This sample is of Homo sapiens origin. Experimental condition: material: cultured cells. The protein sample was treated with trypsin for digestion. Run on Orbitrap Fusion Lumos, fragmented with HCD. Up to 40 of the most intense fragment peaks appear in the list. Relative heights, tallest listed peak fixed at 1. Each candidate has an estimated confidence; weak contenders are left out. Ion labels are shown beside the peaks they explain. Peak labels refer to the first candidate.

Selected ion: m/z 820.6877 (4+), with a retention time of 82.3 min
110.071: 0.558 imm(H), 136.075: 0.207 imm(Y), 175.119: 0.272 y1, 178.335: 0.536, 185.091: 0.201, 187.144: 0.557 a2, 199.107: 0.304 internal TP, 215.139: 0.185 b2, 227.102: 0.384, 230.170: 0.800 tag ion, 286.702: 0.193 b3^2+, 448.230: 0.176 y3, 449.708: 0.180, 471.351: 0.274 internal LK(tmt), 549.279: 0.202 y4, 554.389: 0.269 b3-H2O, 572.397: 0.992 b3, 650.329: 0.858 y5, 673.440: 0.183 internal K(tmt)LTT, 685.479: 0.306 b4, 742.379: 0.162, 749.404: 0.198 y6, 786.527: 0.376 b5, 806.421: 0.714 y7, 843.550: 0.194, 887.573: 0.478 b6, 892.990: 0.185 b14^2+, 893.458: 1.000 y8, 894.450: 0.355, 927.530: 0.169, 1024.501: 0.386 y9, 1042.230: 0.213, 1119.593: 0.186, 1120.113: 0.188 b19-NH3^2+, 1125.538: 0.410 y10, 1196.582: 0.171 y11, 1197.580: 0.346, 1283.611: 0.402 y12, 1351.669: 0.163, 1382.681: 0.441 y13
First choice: TLK(tmt)LTTPTYGDLNHLVSATMSGVTTC(cam)LR
ID confidence: 0.99
Formula: C139[13C]4H240N37[15N]O45S2
Calculated monoisotopic mass: 3278.7206 Da
Mass error: +0.3 ppm
Explained intensity: 79%
Bonds covered: 18 of 27